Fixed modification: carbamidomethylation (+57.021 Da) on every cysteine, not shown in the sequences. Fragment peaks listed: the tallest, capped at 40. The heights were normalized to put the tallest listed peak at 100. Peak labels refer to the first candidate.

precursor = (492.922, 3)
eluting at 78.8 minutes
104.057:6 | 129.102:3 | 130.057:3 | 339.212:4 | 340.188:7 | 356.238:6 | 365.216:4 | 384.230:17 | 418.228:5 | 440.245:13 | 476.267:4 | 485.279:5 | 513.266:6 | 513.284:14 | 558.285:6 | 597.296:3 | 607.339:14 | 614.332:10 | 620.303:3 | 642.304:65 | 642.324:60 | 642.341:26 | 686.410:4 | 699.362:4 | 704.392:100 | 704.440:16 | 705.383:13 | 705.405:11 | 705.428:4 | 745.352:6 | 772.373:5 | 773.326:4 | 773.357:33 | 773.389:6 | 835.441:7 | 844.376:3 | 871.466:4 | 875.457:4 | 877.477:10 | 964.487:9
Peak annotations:
y3 +FAK: 365.216
y5 +IE: 607.339
y6 +P: 704.392
y7 +M: 835.441
y7²⁺: 418.228
y8 +E: 964.487
b4: 384.230
b5 +E: 513.284
b6 +E: 642.324
b7 +M: 773.357
y1-H2O: 129.102
a4: 356.238
a5: 485.279
int. PIE: 340.188
Possible peptides: {"RGGIEEMPIEFAK": 0.99}
Formula: C65H105N17O20S
Calculated monoisotopic mass: 1475.7442 Da
Backbone bonds with an ion: 6 of 12
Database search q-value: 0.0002
Protein match: Otoferlin (D915_003628, A0A4E0S279)
Species: Fasciola hepatica
Precursor neutral mass: 1475.744 Da

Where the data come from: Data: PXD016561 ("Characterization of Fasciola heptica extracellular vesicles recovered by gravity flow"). Taxon: Fasciola hepatica. The proteins were cleaved with trypsin.